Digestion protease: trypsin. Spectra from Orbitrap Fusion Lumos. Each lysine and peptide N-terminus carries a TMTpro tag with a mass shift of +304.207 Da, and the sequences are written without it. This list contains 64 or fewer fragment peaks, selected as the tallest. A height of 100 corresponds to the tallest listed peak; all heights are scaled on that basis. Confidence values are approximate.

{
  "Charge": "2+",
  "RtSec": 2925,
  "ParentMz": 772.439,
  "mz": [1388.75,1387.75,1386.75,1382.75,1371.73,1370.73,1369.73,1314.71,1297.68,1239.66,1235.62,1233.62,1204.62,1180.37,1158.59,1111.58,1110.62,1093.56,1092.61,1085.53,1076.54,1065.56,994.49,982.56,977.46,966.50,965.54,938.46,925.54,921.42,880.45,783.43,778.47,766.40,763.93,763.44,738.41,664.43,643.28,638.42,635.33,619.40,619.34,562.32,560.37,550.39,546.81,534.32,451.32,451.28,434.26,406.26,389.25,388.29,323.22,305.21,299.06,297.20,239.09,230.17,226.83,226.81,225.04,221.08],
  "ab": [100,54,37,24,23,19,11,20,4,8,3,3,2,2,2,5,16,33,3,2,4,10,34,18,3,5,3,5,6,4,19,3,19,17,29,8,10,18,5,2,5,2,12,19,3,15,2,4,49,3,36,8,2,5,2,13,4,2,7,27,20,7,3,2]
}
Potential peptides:
* EQGFNNVK (firm, 99%)
Elemental formula: C56[13C]14H112N14[15N]4O20
Monoisotopic mass: 1542.8651 Da
Cleavages seen: 7 of 7
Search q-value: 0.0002
Peak annotations:
451.32 y_1
434.26 b_1
994.49 b_6
1093.56 b_7
763.93 precursor-NH3++
562.32 b_2
778.47 y_4
880.45 b_5
664.43 y_3
982.56 y_6
766.40 b_4
1110.62 y_7
550.39 y_2
305.21 intact tag
619.34 b_3
1065.56 a_7
738.41 a_4
406.26 a_1
763.44 precursor-H2O++
925.54 y_5
1076.54 b_7-NH3
534.32 a_2
977.46 b_6-NH3
965.54 y_6-NH3